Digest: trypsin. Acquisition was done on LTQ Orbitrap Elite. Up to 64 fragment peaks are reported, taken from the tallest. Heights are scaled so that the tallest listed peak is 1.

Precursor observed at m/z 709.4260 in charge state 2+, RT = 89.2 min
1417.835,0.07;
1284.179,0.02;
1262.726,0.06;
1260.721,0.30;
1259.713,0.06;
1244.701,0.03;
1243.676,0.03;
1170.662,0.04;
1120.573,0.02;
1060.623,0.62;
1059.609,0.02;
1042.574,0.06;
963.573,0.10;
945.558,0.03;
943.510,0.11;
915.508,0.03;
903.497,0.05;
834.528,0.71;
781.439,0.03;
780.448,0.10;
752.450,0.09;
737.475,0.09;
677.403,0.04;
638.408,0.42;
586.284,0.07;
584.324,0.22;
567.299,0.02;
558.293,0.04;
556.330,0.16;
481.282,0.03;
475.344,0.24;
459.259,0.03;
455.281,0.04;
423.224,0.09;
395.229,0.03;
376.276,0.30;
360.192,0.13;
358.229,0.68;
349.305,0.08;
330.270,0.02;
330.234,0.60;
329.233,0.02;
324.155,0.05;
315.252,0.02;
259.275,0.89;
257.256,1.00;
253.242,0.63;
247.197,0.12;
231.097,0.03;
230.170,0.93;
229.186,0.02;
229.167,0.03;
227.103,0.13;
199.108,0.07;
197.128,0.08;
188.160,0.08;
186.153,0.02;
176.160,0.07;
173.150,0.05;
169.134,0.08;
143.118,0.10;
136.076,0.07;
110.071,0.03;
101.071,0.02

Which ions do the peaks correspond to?
| m/z | ion |
|---|---|
| 376.276 | y1 |
| 475.344 | y2 |
| 638.408 | y3 |
| 737.475 | y4 |
| 834.528 | y5 |
| 963.573 | y6 |
| 1060.623 | y7 |
| 358.229 | b1 |
| 455.281 | b2 |
| 584.324 | b3 |
| 780.448 | b5 |
| 943.510 | b6 |
| 1042.574 | b7 |
| 945.558 | y6-H2O |
| 567.299 | b3-NH3 |
| 330.234 | a1 |
| 556.330 | a3 |
| 752.450 | a5 |
| 915.508 | a6 |
| 169.134 | internal-PV-CO |
| 197.128 | internal-PV |
| 199.108 | internal-PE-CO |
| 227.103 | internal-PE |
| 324.155 | internal-PEP |
| 360.192 | internal-PVY |
| 423.224 | internal-PEPV |
| 459.259 | internal-PVYV |
| 586.284 | internal-PEPVY |
| 101.071 | imm Q |
| 136.076 | imm Y |
| 230.170 | cleaved tag |

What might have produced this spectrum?
(tmt)-QPEPVYVK(tmt)
Assignment confidence: 0.99

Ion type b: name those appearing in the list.
b1, b2, b3, b5, b6 and b7.

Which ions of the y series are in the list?
y1, y2, y3, y4, y5, y6 and y7.

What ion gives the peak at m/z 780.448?
That's b5 at m/z 780.448, in other words the first 5 residues (QPEPV), charge 1+.